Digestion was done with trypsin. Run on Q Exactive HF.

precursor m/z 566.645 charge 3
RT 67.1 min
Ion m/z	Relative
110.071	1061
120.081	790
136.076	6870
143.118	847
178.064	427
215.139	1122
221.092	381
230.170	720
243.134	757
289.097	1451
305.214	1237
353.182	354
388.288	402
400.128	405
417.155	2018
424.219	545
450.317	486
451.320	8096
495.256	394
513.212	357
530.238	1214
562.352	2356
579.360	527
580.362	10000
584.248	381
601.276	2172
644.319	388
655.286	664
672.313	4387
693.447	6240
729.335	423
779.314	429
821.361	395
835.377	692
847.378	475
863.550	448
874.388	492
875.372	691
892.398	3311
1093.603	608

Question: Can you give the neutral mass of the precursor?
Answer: The m/z less the proton mass (1.00728), all multiplied by 3, is 1696.913 Da.

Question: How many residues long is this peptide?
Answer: The peptide is 12 residues long.

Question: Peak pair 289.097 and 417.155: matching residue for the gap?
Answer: The gap amounts to 128.058; the matching residue is glutamine (Q) at residue mass 128.059.

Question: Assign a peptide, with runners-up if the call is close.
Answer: C(cam)QQLAAYGILEK(tmtpro)
P(correct): 0.99
Could also be: n/a

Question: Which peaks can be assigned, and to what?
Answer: immonium Y 136.076, LE-CO internal 215.139, YG internal 221.092, LE internal 243.134, b2 289.097, whole tag 305.214, b3-NH3 400.128, b3 417.155, y1 451.320, b4-NH3 513.212, b4 530.238, y2-H2O 562.352, y2 580.362, b5-NH3 584.248, b5 601.276, a6 644.319, b6-NH3 655.286, b6 672.313, y3 693.447, b7 835.377, y5 863.550, b8-H2O 874.388, b8-NH3 875.372, b8 892.398

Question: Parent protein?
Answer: COP9 signalosome complex subunit 4 (Cops4, Q68FS2), residues 255 to 266.

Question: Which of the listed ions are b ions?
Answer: b2, b3, b4, b5, b6, b7 and b8.